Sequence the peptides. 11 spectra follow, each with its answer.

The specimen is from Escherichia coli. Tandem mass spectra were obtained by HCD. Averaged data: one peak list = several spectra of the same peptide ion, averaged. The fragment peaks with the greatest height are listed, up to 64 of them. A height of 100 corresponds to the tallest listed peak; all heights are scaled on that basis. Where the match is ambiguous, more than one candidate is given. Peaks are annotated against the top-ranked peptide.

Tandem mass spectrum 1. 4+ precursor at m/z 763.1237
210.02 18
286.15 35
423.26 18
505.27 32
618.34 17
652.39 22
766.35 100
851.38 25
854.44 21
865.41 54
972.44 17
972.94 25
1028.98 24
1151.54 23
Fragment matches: 286.15 (b2) | 652.39 (y5) | 766.35 (b7) | 851.38 (y14²⁺) | 854.44 (y7) | 865.41 (b8) | 972.44 (y16²⁺) | 972.94 (y16²⁺ 13C) | 1028.98 (y17²⁺) | 1151.54 (y9)
Assignment: REPGPNDVKIEIAYC(cam)GVC(cam)HSDLHQVR
Match confidence: fairly high
Intensity explained: 80%

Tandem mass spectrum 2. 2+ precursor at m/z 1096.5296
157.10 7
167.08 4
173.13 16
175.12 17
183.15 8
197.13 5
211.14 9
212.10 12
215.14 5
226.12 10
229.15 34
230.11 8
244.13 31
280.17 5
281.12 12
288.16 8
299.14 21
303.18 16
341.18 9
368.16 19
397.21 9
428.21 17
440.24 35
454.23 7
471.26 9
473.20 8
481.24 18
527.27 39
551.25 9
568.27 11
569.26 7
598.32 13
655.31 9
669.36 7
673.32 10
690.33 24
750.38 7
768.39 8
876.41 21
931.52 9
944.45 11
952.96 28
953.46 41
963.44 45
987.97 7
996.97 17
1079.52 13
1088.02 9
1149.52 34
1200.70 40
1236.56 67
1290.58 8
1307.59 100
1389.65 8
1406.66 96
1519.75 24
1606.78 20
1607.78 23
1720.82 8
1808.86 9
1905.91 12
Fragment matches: 173.13 (a2) | 175.12 (y1) | 281.12 (internal-PSN-H2O) | 288.16 (b3) | 299.14 (internal-PSN) | 303.18 (y2) | 454.23 (b5-H2O) | 527.27 (y4) | 568.27 (b6-H2O) | 569.26 (b6-NH3) | 598.32 (internal-PSNSIV) | 655.31 (b7-H2O) | 673.32 (b7) | 690.33 (y5) | 768.39 (b8-H2O) | 876.41 (y6) | 952.96 (y16²⁺) | 953.46 (y16²⁺ 13C) | 963.44 (y7) | 987.97 (y17-NH3²⁺) | 1088.02 (prec-NH3²⁺) | 1149.52 (y8) | 1236.56 (y9) | 1290.58 (y10-NH3) | 1307.59 (y10) | 1389.65 (y11-NH3) | 1406.66 (y11) | 1519.75 (y12) | 1606.78 (y13) | 1607.78 (y13 13C) | 1720.82 (y14)
Assignment: SLSPSNSIVASWSWYSHQR
Match confidence: high
Intensity explained: 66%

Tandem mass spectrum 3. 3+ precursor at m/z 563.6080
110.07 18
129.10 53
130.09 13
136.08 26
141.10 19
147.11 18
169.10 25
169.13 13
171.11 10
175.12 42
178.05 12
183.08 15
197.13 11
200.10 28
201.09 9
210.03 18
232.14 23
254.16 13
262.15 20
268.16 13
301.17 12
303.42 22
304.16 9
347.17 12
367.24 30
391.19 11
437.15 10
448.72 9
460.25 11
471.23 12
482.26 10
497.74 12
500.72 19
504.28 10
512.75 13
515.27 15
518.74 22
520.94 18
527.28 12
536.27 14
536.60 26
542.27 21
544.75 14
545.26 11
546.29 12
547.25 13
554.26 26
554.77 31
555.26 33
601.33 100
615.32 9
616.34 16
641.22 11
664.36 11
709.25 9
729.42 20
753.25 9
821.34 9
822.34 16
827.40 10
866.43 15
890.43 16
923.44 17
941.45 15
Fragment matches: 175.12 (y1) | 254.16 (b2) | 262.15 (y2) | 301.17 (y5²⁺) | 367.24 (b3) | 391.19 (y3) | 471.23 (b8²⁺) | 504.28 (y4) | 542.27 (prec-CH4SO³⁺) | 544.75 (b9²⁺) | 545.26 (b9²⁺ 13C) | 601.33 (y5) | 827.40 (b7) | 923.44 (b8-H2O) | 941.45 (b8)
Assignment: RPLPTM(ox)DNM(ox)PIESR
Match confidence: high
Intensity explained: 29%

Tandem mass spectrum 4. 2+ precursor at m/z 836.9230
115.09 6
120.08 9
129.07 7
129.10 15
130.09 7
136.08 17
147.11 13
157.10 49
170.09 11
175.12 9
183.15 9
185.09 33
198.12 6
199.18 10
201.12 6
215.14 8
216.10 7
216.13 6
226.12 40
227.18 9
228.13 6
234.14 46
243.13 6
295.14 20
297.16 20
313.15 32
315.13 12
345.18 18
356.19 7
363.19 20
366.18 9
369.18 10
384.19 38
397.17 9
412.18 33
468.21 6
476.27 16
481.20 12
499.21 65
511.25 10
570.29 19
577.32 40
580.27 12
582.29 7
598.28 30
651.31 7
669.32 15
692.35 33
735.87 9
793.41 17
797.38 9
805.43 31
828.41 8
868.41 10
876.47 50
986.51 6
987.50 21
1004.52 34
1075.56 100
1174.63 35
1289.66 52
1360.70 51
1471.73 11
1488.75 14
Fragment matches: 129.10 (y1-H2O) | 130.09 (y1-NH3) | 147.11 (y1) | 157.10 (a2) | 185.09 (b2) | 198.12 (internal-PQ-CO) | 215.14 (internal-TL) | 216.13 (y2-H2O) | 226.12 (internal-PQ) | 234.14 (y2) | 243.13 (internal-LE) | 295.14 (b3-H2O) | 297.16 (internal-PQA) | 313.15 (b3) | 315.13 (internal-QAD) | 345.18 (y3-H2O) | 356.19 (a4) | 363.19 (y3) | 366.18 (b4-H2O) | 384.19 (b4) | 412.18 (internal-PQAD) | 476.27 (y4) | 481.20 (b5-H2O) | 499.21 (b5) | 511.25 (internal-PQADV) | 570.29 (a6) | 577.32 (y5) | 580.27 (b6-H2O) | 582.29 (internal-PQADVA) | 598.28 (b6) | 651.31 (b7-H2O) | 669.32 (b7) | 692.35 (y6) | 735.87 (y14-H2O²⁺) | 793.41 (y15²⁺) | 797.38 (b8) | 805.43 (y7) | 828.41 (prec-NH3²⁺) | 868.41 (b9) | 876.47 (y8) | 986.51 (y9-H2O) | 987.50 (y9-NH3) | 1004.52 (y9) | 1075.56 (y10) | 1174.63 (y11) | 1289.66 (y12) | 1360.70 (y13) | 1471.73 (y14-NH3) | 1488.75 (y14)
Assignment: SPQADVAQALDTLESK
Match confidence: high
Intensity explained: 90%

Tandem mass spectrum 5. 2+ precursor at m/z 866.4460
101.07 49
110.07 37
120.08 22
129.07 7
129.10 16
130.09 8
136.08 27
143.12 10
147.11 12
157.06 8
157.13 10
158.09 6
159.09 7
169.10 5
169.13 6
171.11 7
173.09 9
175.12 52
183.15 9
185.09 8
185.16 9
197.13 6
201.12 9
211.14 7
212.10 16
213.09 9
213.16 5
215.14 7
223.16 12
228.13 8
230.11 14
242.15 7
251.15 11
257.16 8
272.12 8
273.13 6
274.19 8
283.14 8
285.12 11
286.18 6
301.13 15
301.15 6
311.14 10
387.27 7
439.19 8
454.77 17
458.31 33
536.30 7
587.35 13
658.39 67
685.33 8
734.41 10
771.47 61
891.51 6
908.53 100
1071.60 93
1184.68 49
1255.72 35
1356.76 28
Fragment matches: 101.07 (immonium Q) | 110.07 (immonium H) | 136.08 (immonium Y) | 158.09 (y1-NH3) | 173.09 (internal-TA) | 175.12 (y1) | 185.16 (internal-LV-CO) | 212.10 (internal-QT-H2O) | 213.16 (internal-LV) | 223.16 (internal-HI-CO) | 230.11 (internal-QT) | 251.15 (internal-HI) | 257.16 (y2-NH3) | 272.12 (internal-AEA) | 273.13 (internal-YH-CO) | 274.19 (y2) | 283.14 (internal-QTA-H2O) | 286.18 (internal-TAL) | 301.13 (internal-YH) | 301.15 (internal-QTA) | 387.27 (y3) | 454.77 (y8²⁺) | 458.31 (y4) | 536.30 (y9²⁺) | 587.35 (y5) | 658.39 (y6) | 771.47 (y7) | 891.51 (y8-NH3) | 908.53 (y8) | 1071.60 (y9) | 1184.68 (y10) | 1255.72 (y11) | 1356.76 (y12)
Assignment: SC(cam)QTALYHIAEALVR
Match confidence: high
Intensity explained: 78%

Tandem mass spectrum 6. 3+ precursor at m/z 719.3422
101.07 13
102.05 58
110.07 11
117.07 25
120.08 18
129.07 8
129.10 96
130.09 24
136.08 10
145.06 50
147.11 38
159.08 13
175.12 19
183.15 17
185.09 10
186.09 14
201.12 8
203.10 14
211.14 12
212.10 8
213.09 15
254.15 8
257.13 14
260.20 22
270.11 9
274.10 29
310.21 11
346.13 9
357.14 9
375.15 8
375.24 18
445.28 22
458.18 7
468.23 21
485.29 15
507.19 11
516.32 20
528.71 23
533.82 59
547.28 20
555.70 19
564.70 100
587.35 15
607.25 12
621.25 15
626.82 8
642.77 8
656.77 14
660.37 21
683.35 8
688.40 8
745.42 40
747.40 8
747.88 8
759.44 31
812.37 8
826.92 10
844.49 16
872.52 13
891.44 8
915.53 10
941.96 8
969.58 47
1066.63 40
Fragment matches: 101.07 (immonium Q) | 102.05 (immonium E) | 117.07 (a2) | 129.10 (y1-H2O) | 130.09 (y1-NH3) | 145.06 (b2) | 147.11 (y1) | 257.13 (internal-AGQ) | 260.20 (y2) | 274.10 (b3) | 346.13 (internal-TED) | 357.14 (b4-H2O) | 375.15 (b4) | 445.28 (y4) | 516.32 (y5) | 587.35 (y6) | 626.82 (y13²⁺) | 688.40 (y7) | 745.42 (y8) | 826.92 (y17²⁺) | 844.49 (y9) | 891.44 (y18²⁺) | 915.53 (y10) | 941.96 (y19²⁺)
Assignment: SGETEDATIADLAVGTAAGQIK plus a potassium ion in place of a proton (+37.956 Da), site not determined
Match confidence: high

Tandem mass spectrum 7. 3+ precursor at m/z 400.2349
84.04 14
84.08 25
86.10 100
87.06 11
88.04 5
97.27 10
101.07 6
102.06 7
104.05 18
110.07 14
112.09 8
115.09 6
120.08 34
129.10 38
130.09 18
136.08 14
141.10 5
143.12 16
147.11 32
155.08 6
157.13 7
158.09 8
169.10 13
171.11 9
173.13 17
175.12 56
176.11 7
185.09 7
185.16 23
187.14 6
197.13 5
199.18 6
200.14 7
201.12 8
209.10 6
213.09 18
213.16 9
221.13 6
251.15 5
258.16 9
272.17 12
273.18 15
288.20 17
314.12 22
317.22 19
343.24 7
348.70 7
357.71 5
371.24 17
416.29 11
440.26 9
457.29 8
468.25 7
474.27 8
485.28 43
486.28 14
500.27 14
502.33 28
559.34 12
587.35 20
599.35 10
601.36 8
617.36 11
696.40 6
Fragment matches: 86.10 (immonium L/I) | 87.06 (immonium N) | 88.04 (immonium D) | 112.09 (immonium R-NH3) | 158.09 (y1-NH3) | 175.12 (y1) | 258.16 (b2) | 288.20 (y2) | 343.24 (a3) | 348.70 (y6-H2O²⁺) | 357.71 (y6²⁺) | 371.24 (b3) | 457.29 (a4) | 468.25 (b4-NH3) | 485.28 (b4) | 486.28 (b4 13C) | 502.33 (y4) | 599.35 (y5-H2O) | 617.36 (y5) | 696.40 (y6-H2O)
Assignment: RTINPDTLIR
Match confidence: high
Intensity explained: 40%

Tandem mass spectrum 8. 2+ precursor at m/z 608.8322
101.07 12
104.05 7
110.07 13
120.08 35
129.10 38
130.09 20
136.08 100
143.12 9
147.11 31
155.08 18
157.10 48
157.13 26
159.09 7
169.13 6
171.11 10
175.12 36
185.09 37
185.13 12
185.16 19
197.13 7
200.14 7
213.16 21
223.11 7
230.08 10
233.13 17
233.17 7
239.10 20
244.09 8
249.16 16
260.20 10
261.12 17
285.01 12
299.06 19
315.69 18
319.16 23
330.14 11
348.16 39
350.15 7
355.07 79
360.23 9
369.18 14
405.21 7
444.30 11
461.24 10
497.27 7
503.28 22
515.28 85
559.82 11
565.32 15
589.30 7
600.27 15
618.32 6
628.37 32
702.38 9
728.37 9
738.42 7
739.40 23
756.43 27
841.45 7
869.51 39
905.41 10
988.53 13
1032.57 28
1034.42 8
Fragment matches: 101.07 (immonium Q) | 129.10 (y1-H2O) | 130.09 (y1-NH3) | 136.08 (immonium Y) | 147.11 (y1) | 157.10 (a2) | 169.13 (internal-PV-CO) | 185.09 (b2) | 197.13 (internal-PV) | 233.13 (internal-PY-CO) | 261.12 (internal-PY) | 319.16 (y3) | 330.14 (b3-H2O) | 348.16 (b3) | 369.18 (internal-PVGD) | 405.21 (internal-YLQ) | 461.24 (b4) | 497.27 (y5-H2O) | 515.28 (y5) | 565.32 (y10²⁺) | 589.30 (b5) | 628.37 (y6) | 702.38 (b6) | 738.42 (y7-H2O) | 739.40 (y7-NH3) | 756.43 (y7) | 869.51 (y8) | 1032.57 (y9)
Assignment: SPYLQLPVGDK
Match confidence: high
Intensity explained: 56%

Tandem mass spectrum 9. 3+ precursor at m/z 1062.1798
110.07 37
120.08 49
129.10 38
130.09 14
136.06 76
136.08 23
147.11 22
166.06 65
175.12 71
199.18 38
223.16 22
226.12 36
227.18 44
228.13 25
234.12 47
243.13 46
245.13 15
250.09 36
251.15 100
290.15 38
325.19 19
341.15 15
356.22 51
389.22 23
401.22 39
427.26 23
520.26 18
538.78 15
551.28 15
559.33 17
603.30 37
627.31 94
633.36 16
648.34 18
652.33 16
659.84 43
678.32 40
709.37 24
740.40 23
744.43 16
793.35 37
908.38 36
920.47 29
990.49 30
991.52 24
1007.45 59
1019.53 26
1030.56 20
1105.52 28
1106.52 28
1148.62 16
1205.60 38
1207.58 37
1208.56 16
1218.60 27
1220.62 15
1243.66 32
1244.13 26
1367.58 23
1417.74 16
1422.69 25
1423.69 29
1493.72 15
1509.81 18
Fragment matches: 120.08 (immonium F) | 175.12 (y1) | 228.13 (internal-QV) | 243.13 (internal-EL) | 251.15 (b5²⁺) | 290.15 (y2) | 389.22 (y3) | 520.26 (y4) | 538.78 (b11²⁺) | 603.30 (b12²⁺) | 648.34 (b6) | 659.84 (b13²⁺) | 678.32 (y6) | 709.37 (b14²⁺) | 793.35 (y7) | 908.38 (y8) | 920.47 (b9) | 990.49 (y18²⁺) | 1007.45 (y9) | 1019.53 (b10) | 1106.52 (y10) | 1205.60 (b12) | 1207.58 (y11) | 1367.58 (y12) | 1417.74 (b14)
Assignment: RGTSVFSGQVGELVASELC(cam)TVVDDGTMVDR
Match confidence: high
Intensity explained: 44%

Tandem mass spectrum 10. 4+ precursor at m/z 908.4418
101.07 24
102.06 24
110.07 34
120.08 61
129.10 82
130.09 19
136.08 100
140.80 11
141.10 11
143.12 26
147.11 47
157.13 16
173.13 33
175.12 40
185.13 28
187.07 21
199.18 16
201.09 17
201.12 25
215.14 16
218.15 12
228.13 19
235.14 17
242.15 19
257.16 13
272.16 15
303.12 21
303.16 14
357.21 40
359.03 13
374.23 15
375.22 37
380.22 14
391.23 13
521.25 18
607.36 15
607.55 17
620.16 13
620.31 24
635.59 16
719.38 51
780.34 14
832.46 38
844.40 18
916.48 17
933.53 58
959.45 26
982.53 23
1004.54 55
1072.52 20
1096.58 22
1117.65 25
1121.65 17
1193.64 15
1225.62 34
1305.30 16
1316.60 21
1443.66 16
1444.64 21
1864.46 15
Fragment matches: 101.07 (immonium Q) | 102.06 (immonium E) | 110.07 (immonium H) | 120.08 (immonium F) | 129.10 (y1-H2O) | 130.09 (y1-NH3) | 136.08 (immonium Y) | 147.11 (y1) | 173.13 (a2) | 201.12 (b2) | 391.23 (y3) | 607.36 (b6) | 780.34 (y14²⁺) | 844.40 (y7) | 959.45 (y8) | 982.53 (b9) | 1072.52 (y9) | 1096.58 (b10) | 1225.62 (b11) | 1316.60 (y11) | 1444.64 (y13)
Assignment: SLGIHVFDLNEVDSLGIYVDGADEIN(deam)GHMQMIK
Match confidence: fairly high
Intensity explained: 44%

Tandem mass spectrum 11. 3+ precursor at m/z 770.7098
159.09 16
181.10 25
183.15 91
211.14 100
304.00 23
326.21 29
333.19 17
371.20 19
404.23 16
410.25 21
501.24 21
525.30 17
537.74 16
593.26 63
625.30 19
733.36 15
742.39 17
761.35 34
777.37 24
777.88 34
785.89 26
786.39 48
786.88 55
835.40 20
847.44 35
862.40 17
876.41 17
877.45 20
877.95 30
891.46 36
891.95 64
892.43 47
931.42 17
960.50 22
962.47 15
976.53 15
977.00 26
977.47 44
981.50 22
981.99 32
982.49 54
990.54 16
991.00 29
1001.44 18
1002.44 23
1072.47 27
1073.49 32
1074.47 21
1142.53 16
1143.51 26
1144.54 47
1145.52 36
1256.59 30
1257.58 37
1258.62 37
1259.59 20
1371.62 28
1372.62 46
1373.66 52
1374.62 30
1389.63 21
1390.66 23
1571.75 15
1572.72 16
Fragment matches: 159.09 (immonium W) | 333.19 (y2) | 404.23 (y3) | 593.26 (b5) | 733.36 (a7) | 761.35 (b7) | 847.44 (y7) | 862.40 (b8) | 1073.49 (b21-H2O²⁺)
Assignment: RYDSAPATDGSGTALGWTVAWK
Match confidence: fairly high
Intensity explained: 13%